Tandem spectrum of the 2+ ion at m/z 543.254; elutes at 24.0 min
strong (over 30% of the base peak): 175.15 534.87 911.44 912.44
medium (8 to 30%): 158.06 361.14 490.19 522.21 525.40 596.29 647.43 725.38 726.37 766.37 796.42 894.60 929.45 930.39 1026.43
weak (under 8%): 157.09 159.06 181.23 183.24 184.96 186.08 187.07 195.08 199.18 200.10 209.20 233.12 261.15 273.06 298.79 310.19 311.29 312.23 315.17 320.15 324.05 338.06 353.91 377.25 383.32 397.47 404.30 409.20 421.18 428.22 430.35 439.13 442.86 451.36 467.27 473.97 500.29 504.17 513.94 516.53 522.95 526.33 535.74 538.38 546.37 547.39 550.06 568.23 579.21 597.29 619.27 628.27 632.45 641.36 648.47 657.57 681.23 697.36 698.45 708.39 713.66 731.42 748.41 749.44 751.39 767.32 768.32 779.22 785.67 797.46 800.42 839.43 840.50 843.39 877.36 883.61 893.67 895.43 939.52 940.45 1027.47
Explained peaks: 911.44: b7, 175.15: y1, 912.44: b7 isotope, 929.45: y7, 930.39: y7 isotope, 361.14: y3, 596.29: b4, 796.42: b6, 725.38: b5, 490.19: y4, 158.06: y1-NH3, 766.37: y6, 797.46: b6 isotope, 157.09: y1-H2O, 619.27: y5, 708.39: b5-NH3, 767.32: y6 isotope, 467.27: b3, 597.29: b4 isotope, 320.15: b2
Hits:
- RYFEEADR (99%)
PTMs: none | Elemental formula: C47H68N14O16 | Calculated mass: 1084.4938 Da | Bonds covered: 7 of 7 | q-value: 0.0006 | Neutral mass: 1084.493 Da | Residues whose order the peaks leave open: none

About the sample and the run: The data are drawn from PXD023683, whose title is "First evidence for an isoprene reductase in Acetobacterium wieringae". Sample conditions: organism: enrichment culture (Acetobacterium wieringae and Comamonas sp.); material: cells; medium: H2/bicarbonate minimal medium; treatment: no isoprene; time: 10 days. Protease used: trypsin. Peptides were fragmented with HCD and the spectra were recorded on Orbitrap Fusion Lumos. The fragment scans are low resolution (about ±0.5 m/z).